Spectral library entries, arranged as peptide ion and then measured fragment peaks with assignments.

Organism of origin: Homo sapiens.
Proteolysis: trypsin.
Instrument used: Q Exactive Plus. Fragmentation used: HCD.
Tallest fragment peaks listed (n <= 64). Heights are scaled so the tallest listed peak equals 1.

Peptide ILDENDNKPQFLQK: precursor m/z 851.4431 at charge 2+
<pre>
- 120.081,0.15 "F immonium"
- 129.102,0.48 "y1-H2O"
- 130.086,0.17 "y1-NH3"
- 136.075,0.16
- 138.054,0.09
- 147.113,0.40 "y1"
- 175.119,0.24
- 185.165,0.14
- 199.180,0.68 "a2"
- 204.087,0.14
- 213.159,0.14
- 216.098,0.05 "EN-CO internal"
- 226.082,0.09 "EN-H2O internal"
- 226.119,0.11 "PQ internal"
- 227.175,0.28 "b2"
- 229.117,0.08 "LD internal"
- 240.134,0.09
- 242.150,0.12 "LQ internal"
- 244.093,0.17 "EN internal"
- 245.076,0.13 "DE internal"
- 257.160,0.20 "y2-H2O"
- 258.144,0.36 "y2-NH3"
- 275.171,0.32 "y2"
- 327.202,0.10
- 342.202,0.28 "b3"
- 358.163,0.06 "LDE internal"
- 359.122,0.09 "DEN internal"
- 373.185,0.09 "PQF internal"
- 375.167,0.14
- 388.255,0.22 "y3"
- 407.197,0.05
- 446.203,0.24
- 471.246,0.09 "b4"
- 474.147,0.05 "DEND internal"
- 535.256,0.07
- 535.324,0.19 "y4"
- 585.288,0.05 "b5"
- 614.338,0.05
- 623.817,0.12
- 671.837,0.11 "y11-H2O++"
- 680.849,0.12 "y11++"
- 700.323,0.04 "b6"
- 738.360,0.32 "y12++"
- 739.350,0.05
- 760.435,1.00 "y6"
- 794.901,0.26 "y13++"
- 833.429,0.12
- 834.410,0.11
- 842.425,0.14
- 843.436,0.22
- 878.452,0.05
- 888.526,0.14 "y7"
- 942.448,0.12 "b8"
- 1002.585,0.16 "y8"
- 1117.604,0.10 "y9"
- 1118.594,0.10
- 1231.641,0.14 "y10"
- 1246.629,0.15
- 1247.617,0.12
- 1314.621,0.06 "b11"
- 1360.698,0.06 "y11"
- 1427.727,0.05 "b12"
- 1458.699,0.12 "y12-NH3"
- 1475.710,0.20 "y12"
</pre>
Confidence in the match: firm

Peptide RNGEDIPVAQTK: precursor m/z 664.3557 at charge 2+
<pre>
- 101.071,0.33 "Q immonium"
- 102.055,0.19 "E immonium"
- 110.072,0.43
- 115.087,0.21
- 120.081,0.13
- 129.102,0.98 "y1-H2O"
- 130.087,0.37 "y1-NH3"
- 136.076,0.35
- 143.082,0.37
- 147.113,0.78 "y1"
- 159.113,0.13
- 169.097,0.19
- 175.119,0.51
- 186.123,0.47
- 187.108,0.20
- 197.130,0.14
- 210.025,0.20
- 214.119,1.00
- 230.151,0.13 "y2-H2O"
- 248.161,0.61 "y2"
- 254.150,0.37
- 258.146,0.13
- 261.156,0.25
- 268.165,0.15 "PVA internal"
- 274.188,0.17
- 299.209,0.13
- 327.204,0.23
- 376.218,0.19 "y3"
- 389.218,0.20
- 391.693,0.23 "b7++"
- 411.225,0.39
- 417.214,0.23
- 446.238,0.35
- 447.259,0.18 "y4"
- 470.729,0.14
- 518.262,0.18
- 528.256,0.19
- 533.269,0.24
- 557.776,0.14
- 572.242,0.37 "b5"
- 578.784,0.54
- 593.296,0.18
- 599.335,0.18
- 600.332,0.62
- 628.347,0.60
- 632.334,0.23
- 643.379,0.14 "y6"
- 646.363,0.60
- 646.833,0.13
- 647.343,0.24
- 654.849,0.32
- 655.344,0.46 "p-H2O++"
- 655.845,0.47 "p-NH3++"
- 685.325,0.53 "b6"
- 803.393,0.26
- 808.422,0.15
- 852.407,0.14
- 853.448,0.16 "a8"
- 872.421,0.16
- 881.448,0.29 "b8"
- 940.453,0.21
- 952.484,0.30 "b9"
- 1001.458,0.26
- 1080.537,0.28 "b10"
</pre>
Confidence in the match: firm